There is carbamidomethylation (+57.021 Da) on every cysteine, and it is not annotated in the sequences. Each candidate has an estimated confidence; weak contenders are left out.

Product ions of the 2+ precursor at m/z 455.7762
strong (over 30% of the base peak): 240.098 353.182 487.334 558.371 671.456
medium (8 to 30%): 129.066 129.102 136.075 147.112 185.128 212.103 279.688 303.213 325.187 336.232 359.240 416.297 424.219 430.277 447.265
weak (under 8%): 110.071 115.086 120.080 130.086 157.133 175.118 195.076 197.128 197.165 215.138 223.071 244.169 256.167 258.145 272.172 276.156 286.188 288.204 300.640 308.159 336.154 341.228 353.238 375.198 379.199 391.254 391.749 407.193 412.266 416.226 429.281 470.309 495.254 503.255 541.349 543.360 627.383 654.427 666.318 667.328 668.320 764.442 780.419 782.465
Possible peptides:
  (-17.03)-QQIAALRK: likely
Fragment annotation:
y5: 558.371
y4: 487.334
b2: 240.098
b3: 353.182
y6: 671.456
y3: 416.297
y6++: 336.232
a3: 325.187
b4: 424.219
y1-H2O: 129.102
a2: 212.103
int IA: 185.128
y2: 303.213
prec-NH3++: 447.265
y5++: 279.688
y1: 147.112
int IA-CO: 157.133
b7: 764.442
y5-NH3: 541.349
y7-NH3++: 391.749
y1-NH3: 130.086
b3-NH3: 336.154
int ALR: 341.228
y4++: 244.169
y4-NH3: 470.309
int AALR: 412.266
b5: 495.254
b2-NH3: 223.071
y6-NH3: 654.427
b4-NH3: 407.193
int IAA: 256.167
y2-NH3: 286.188

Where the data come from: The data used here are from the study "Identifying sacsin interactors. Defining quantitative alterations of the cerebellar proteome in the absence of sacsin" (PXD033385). Species listed for the study: Homo sapiens and Mus musculus. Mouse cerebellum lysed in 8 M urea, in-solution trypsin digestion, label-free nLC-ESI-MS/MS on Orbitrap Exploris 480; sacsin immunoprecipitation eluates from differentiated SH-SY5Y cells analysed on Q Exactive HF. Proteins were proteolysed with trypsin. Fragmentation mode: HCD.